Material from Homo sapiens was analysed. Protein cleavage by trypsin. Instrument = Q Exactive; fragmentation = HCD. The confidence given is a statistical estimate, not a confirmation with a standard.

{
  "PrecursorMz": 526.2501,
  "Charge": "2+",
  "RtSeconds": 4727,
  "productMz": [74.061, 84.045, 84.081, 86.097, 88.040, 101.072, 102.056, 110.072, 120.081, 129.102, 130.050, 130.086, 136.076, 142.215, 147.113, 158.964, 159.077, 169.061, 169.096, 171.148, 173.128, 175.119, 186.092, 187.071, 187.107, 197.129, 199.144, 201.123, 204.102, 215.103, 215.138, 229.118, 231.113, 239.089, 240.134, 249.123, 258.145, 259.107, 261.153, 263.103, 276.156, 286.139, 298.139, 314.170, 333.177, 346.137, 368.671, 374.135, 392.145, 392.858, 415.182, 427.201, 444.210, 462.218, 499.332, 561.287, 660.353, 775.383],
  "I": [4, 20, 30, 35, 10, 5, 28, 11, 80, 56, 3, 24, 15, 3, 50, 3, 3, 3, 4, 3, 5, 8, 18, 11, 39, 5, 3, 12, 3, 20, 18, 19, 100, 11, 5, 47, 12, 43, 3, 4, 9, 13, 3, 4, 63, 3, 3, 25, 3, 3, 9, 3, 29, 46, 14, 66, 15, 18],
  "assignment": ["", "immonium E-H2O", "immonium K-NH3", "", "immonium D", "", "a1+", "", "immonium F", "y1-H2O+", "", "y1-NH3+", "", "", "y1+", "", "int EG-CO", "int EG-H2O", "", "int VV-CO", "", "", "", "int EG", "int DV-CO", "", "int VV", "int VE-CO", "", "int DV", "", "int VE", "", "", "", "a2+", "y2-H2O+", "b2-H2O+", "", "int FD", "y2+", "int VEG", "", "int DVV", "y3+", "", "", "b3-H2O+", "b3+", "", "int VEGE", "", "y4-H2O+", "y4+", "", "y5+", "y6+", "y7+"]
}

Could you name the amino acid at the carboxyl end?
Lysine, symbol K.

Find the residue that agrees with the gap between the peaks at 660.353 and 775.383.
The peaks are 115.030 apart, matching aspartate (D) with residue mass 115.027.

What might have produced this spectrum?
EFDVVEGEK (high, 99%)

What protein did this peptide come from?
Y-box-binding protein 1 (YBX1, P67809), residues 110 to 118; number of other genes with the same peptide: 2.

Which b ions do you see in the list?
b3.

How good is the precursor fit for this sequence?
Computed m/z 526.2508, giving -1.2 ppm error.

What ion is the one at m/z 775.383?
The ion y7+ gives the peak at m/z 775.383; it corresponds to the last 7 residues (DVVEGEK), charge 1+.